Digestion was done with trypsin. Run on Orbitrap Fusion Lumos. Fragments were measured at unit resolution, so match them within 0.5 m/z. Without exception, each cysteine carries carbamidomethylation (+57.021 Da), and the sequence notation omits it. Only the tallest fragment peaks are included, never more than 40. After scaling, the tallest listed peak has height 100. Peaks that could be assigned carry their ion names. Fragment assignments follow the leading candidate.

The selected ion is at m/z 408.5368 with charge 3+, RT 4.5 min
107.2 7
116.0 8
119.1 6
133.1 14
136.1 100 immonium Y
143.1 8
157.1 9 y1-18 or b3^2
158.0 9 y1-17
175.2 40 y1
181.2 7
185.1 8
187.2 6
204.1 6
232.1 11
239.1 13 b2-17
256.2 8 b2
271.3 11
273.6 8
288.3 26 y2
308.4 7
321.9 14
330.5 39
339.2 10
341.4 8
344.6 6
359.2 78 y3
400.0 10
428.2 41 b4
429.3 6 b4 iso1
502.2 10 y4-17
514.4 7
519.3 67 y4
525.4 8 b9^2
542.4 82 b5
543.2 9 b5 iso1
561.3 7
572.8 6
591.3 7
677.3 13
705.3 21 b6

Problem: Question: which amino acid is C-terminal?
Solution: Residue: arginine (R).

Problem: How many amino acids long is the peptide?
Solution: Residues: 10.

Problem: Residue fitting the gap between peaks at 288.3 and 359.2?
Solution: Measured gap 70.9 versus residue mass 71.0: a match to alanine (A).

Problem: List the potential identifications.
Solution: VRGDNYCALR
ID confidence: very high, 99%

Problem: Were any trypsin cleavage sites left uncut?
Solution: Yes, 1; the enzyme did not cut after R2.